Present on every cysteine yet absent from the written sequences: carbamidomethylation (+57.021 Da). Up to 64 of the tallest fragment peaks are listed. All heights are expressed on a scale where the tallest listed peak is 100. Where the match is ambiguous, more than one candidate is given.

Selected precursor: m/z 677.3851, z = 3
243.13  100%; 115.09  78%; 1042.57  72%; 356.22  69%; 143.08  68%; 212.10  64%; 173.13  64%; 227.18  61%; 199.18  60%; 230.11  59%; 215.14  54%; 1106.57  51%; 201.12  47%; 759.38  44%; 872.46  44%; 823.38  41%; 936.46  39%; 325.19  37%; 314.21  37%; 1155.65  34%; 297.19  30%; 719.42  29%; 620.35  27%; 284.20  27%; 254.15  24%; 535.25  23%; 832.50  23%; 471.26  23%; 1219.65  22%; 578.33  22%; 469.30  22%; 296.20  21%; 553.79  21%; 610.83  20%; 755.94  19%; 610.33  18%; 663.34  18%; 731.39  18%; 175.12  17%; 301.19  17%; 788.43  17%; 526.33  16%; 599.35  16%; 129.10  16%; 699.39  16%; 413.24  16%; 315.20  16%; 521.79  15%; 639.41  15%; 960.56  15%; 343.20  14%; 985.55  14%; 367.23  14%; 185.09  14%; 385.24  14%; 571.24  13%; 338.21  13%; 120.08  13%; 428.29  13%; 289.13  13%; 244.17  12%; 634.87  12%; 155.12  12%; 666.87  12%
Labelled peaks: {"244.17": "y2 +PK", "301.19": "y3 +G", "535.25": "y5 +SM[Oxidation]", "663.34": "y6 +K", "823.38": "y7 +C", "936.46": "y8 +L", "1106.57": "y10 +GL", "553.79": "y10^2", "1219.65": "y11 +L", "610.33": "y11^2", "666.87": "y12^2 +I", "731.39": "y13^2 +E", "143.08": "b2 +AA", "230.11": "b3 +S", "343.20": "b4 +L", "129.10": "y1-H2O", "471.26": "y5-CH4SO", "599.35": "y6-CH4SO", "759.38": "y7-CH4SO", "872.46": "y8-CH4SO", "985.55": "y9-CH4SO", "1042.57": "y10-CH4SO", "521.79": "y10-CH4SO^2", "1155.65": "y11-CH4SO", "578.33": "y11-CH4SO^2", "634.87": "y12-CH4SO^2", "699.39": "y13-CH4SO^2", "212.10": "b3-H2O", "325.19": "b4-H2O", "115.09": "a2", "315.20": "a4", "284.20": "int(ILG)", "296.20": "int(SLL-H2O)", "314.21": "int(SLL)", "338.21": "int(LLE-H2O)", "356.22": "int(LLE)", "385.24": "int(ASLL)", "413.24": "int(EILG)", "469.30": "int(LLLE)", "610.83": "y11^2 M+1"}
Matches:
* AASLLLEILGLLCKSM[Oxidation]GPK	0.99
Theoretical neutral mass: 2029.1316 Da; Explained intensity: 63%; Cleavages seen: 13 of 18; From protein: Eukaryotic translation initiation factor 4 gamma 1 (EIF4G1, Q04637); Protein positions: 1372-1390; Measured neutral mass: 2029.133 Da; Stretches of unproven order: G10-L11, S15-M16, P18-K19

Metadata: The material is from Homo sapiens. Experimental condition: material: primary fibroblasts; treatment: untreated control; extract: nuclear protein fraction; method: LC-MS/MS Q Exactive, data-dependent, label-free. Proteolysis: trypsin. Fragmentation was done with HCD.